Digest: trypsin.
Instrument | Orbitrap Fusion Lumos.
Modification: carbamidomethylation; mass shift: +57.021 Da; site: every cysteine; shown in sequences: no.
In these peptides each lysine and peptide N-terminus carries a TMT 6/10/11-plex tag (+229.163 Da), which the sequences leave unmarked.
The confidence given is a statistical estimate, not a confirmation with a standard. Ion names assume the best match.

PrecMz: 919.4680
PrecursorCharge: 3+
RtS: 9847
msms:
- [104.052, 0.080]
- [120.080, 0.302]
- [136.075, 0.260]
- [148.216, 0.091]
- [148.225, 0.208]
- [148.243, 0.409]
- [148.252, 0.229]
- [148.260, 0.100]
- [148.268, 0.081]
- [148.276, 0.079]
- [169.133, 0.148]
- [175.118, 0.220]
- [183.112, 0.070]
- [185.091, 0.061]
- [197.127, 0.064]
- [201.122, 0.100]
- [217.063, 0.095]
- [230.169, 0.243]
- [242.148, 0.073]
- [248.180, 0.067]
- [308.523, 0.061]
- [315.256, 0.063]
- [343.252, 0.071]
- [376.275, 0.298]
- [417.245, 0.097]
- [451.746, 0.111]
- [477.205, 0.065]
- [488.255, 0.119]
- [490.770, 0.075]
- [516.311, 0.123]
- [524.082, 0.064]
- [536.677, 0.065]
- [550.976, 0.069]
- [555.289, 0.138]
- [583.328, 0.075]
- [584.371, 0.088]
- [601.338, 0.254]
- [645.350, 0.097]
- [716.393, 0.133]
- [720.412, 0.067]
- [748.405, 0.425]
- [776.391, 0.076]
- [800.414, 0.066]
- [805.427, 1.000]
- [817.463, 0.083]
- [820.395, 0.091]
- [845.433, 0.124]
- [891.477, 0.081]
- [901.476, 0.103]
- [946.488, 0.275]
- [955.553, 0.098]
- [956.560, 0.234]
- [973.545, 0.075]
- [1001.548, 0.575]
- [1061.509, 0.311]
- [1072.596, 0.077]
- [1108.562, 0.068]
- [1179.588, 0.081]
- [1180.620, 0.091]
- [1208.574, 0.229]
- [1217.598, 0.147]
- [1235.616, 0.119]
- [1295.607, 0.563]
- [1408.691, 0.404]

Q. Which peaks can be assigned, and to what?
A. 175.118 = y1 +R, 417.245 = y3 +LE, 516.311 = y4 +V, 645.350 = y5 +E, 716.393 = y6 +A, 845.433 = y7 +E, 946.488 = y8 +T, 1061.509 = y9 +D, 1208.574 = y10 +F, 1295.607 = y11 +S, 1408.691 = y12 +L, 488.255 = b2 +EE, 601.338 = b3 +I, 748.405 = b4 +F, 805.427 = b5 +G, 1001.548 = b7 +PV, 1235.616 = b9 +M[+15.9949]S, 583.328 = b3-H2O, 1217.598 = b9-H2O, 720.412 = a4, 169.133 = internal-PV-CO, 183.112 = internal-SI-H2O, 197.127 = internal-PV, 201.122 = internal-SI, 104.052 = immonium M, 120.080 = immonium F, 230.169 = whole tag

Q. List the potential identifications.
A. EEIFGPVM[+15.9949]SILSFDTEAEVLER
Match confidence: secure, 99%

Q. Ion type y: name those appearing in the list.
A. y1, y3, y4, y5, y6, y7, y8, y9, y10, y11 and y12.